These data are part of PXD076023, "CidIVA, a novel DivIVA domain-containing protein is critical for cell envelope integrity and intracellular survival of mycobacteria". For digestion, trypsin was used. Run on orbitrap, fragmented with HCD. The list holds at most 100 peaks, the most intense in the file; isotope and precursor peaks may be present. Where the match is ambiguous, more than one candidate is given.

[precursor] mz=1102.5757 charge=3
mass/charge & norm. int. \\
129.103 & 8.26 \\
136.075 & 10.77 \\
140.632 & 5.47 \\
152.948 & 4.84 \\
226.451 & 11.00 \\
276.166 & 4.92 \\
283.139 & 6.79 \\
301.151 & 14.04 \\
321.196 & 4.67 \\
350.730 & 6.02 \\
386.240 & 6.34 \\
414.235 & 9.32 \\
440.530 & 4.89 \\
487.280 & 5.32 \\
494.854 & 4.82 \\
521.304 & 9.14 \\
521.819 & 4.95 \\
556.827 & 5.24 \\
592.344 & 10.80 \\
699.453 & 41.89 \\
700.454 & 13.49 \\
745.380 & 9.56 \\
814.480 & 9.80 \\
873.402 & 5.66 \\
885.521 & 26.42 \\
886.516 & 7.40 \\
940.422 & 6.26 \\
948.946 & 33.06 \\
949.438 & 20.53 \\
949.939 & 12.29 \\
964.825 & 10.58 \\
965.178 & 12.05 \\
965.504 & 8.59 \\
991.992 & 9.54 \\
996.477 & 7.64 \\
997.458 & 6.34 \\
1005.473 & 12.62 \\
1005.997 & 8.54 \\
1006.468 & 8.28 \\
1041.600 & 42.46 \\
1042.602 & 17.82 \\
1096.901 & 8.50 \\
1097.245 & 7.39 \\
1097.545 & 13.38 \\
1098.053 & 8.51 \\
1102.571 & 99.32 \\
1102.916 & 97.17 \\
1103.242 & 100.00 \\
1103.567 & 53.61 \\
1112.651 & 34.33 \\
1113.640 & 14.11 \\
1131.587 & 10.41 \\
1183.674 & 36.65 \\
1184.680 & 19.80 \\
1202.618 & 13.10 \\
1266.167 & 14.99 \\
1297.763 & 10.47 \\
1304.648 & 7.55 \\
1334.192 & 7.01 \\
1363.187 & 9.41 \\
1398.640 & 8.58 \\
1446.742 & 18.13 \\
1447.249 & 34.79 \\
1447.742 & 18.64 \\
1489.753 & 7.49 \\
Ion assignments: 276.17 [y2 +TR]; 699.45 [y6]; 814.48 [y7 +D]; 885.52 [y8 +A]; 1041.60 [y10 +GV]; 521.30 [y10++]; 1112.65 [y11 +A]; 556.83 [y11++]; 1183.67 [y12 +A]; 592.34 [y12++]; 1334.19 [y26++]; 1446.74 [y29++ +PAG]; 301.15 [b3 +VSN]; 414.24 [b4 +L]; 1131.59 [b12]; 1202.62 [b13 +A]; 1489.75 [b16 +TGE]; 745.38 [b16++]; 948.95 [b19++ +YED]; 1005.47 [b20++ +L]; 1097.55 [b22++ +LA]; 283.14 [b3-H2O]; 940.42 [b19-NH3++]; 996.48 [b20-H2O++]; 386.24 [a4]; 1096.90 [prec-NH3+++]; 1102.57 [prec+++]; 136.08 [imm. Y]; 700.45 [y6 iso1]; 1042.60 [y10 iso1]; 1097.25 [prec-NH3+++ iso1]; 1098.05 [b22++ iso1]; 1184.68 [y12 iso1]; 1447.25 [y29++ iso1]; 1447.74 [y29++ iso2]
Putative IDs:
#1 VSNLPAGHGLNAATGEYEDLLAAGVADPVKVTR (probable, 90%)
Modified residues: none
Molecular formula: C144H233N41O48
Error: +0.0 ppm
Intensity explained: 57%
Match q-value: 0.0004
Neutral mass: 3304.705 Da
Order not fixed by the main ion series: V1-N3, P5-G7, H8-A12, T14-E16, Y17-D19, G24-V25, P28-V31, T32-R33